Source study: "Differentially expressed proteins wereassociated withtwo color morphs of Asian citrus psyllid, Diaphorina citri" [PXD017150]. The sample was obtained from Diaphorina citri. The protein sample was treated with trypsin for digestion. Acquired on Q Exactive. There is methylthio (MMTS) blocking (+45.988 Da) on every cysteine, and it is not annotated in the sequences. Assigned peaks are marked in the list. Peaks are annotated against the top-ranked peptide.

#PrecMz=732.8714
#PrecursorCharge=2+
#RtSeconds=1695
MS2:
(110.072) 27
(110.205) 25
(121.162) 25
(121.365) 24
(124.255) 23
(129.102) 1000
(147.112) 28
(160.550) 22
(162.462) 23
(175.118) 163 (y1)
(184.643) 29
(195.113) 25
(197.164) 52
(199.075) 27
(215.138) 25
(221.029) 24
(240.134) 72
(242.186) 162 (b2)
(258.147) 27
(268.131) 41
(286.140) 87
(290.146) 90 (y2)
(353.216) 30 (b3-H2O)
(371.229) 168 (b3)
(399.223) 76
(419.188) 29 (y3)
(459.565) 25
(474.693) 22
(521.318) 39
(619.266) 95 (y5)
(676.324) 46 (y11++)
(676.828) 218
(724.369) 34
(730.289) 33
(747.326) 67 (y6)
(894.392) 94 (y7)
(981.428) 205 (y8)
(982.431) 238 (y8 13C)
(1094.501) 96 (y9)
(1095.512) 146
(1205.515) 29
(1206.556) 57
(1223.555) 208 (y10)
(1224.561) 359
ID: IKELSFQAEEDR [confident]
Mods: none
Mass error: +1.8 ppm
Matched intensity: 39%
Organism: Diaphorina citri
Observed mass: 1463.728 Da